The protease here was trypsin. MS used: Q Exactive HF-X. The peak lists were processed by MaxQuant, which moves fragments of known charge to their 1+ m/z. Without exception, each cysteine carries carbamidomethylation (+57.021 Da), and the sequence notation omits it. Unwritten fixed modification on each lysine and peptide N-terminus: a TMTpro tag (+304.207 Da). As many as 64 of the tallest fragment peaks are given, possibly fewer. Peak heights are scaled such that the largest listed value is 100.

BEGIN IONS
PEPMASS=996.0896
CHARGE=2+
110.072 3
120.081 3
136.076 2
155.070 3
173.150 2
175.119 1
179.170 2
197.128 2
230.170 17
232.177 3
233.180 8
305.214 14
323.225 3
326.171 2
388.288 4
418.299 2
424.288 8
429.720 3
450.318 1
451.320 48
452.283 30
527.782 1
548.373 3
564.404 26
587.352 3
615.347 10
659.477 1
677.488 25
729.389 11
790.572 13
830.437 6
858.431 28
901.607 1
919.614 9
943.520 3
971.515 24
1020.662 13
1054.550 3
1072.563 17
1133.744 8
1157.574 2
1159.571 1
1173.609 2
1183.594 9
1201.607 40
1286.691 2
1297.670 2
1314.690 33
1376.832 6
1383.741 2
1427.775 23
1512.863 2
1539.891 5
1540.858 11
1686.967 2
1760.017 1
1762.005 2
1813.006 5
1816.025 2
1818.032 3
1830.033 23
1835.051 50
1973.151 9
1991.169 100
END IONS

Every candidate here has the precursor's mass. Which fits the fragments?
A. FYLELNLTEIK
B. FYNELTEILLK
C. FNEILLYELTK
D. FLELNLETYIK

B

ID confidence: 0.99
Ion assignments:
mz,ion
120.081,immonium F
136.076,immonium Y
305.214,cleaved tag
424.288,a1
451.320,y1
452.283,b1
564.404,y2
587.352,a2
615.347,b2
659.477,y3-H2O
677.488,y3
729.389,b3
790.572,y4
830.437,a4
858.431,b4
901.607,y5-H2O
919.614,y5
943.520,a5
971.515,b5
1020.662,y6
1054.550,b6-H2O
1072.563,b6
1133.744,y7
1173.609,a7
1183.594,b7-H2O
1201.607,b7
1286.691,a8
1297.670,b8-NH3
1314.690,b8
1376.832,y9
1427.775,b9
1512.863,a10
1539.891,y10
1540.858,b10
1991.169,precursor